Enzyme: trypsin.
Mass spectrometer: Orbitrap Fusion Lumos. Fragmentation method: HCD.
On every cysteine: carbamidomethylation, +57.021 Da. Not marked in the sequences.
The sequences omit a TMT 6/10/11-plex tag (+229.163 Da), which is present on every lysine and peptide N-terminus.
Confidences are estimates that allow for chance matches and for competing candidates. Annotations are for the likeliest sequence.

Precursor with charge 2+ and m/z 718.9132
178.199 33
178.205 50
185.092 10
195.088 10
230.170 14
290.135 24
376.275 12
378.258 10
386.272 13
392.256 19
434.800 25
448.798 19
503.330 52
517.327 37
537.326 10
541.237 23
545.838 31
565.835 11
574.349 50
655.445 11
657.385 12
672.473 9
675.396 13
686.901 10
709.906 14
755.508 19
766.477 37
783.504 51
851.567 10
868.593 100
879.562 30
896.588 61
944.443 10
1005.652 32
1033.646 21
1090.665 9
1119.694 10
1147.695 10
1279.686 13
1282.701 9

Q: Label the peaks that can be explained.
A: y3 +PSS = 290.135; y6 +HGG = 541.237; b1 +R = 386.272; b4 +VLG = 655.445; b5 +Q = 783.504; b6 +L = 896.588; b6²⁺ = 448.798; b7 +H = 1033.646; b7²⁺ = 517.327; b8 +G = 1090.665; b8²⁺ = 545.838; b9 +G = 1147.695; b9²⁺ = 574.349; b5-NH3 = 766.477; b6-NH3 = 879.562; b8-NH3²⁺ = 537.326; b9-NH3²⁺ = 565.835; b11-H2O²⁺ = 657.385; a5 = 755.508; a6 = 868.593; a7 = 1005.652; a9 = 1119.694; parent-H2O²⁺ = 709.906; int(PS) = 185.092; int(HG) = 195.088; whole tag = 230.170

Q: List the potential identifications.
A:
1. RVLGQLHGGPSS, 99%

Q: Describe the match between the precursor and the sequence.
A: The computed m/z is 718.9122; the error is therefore +1.4 ppm.